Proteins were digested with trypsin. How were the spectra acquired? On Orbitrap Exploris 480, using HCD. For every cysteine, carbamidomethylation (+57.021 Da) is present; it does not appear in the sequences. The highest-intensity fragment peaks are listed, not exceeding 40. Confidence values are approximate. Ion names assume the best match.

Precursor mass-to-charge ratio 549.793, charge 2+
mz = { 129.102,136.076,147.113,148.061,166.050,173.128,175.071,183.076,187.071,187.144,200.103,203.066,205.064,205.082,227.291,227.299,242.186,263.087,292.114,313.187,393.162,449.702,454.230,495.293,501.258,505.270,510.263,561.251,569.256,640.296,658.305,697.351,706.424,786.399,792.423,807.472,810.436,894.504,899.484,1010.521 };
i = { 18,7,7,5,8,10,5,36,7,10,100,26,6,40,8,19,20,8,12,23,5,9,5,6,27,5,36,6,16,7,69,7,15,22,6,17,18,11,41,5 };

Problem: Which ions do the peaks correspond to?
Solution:
205.082: y2
292.114: y3
393.162: y4
561.251: y6
658.305: y7
786.399: y8
899.484: y9
200.103: b2
313.187: b3
706.424: b7
807.472: b8
894.504: b9
505.270: b10^2
187.071: y2-H2O
640.296: y7-H2O
1010.521: y10-NH3
183.076: b2-NH3
175.071: int(SD-CO)
203.066: int(SD)
242.186: int(LK)
454.230: int(PPATS)
569.256: int(PPATSD)

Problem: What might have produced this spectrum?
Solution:
#1 AQLKPPATSDA: firm

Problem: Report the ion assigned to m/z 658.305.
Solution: The signal at m/z 658.305 is annotated y7: the last 7 residues (PPATSDA), charge 1+.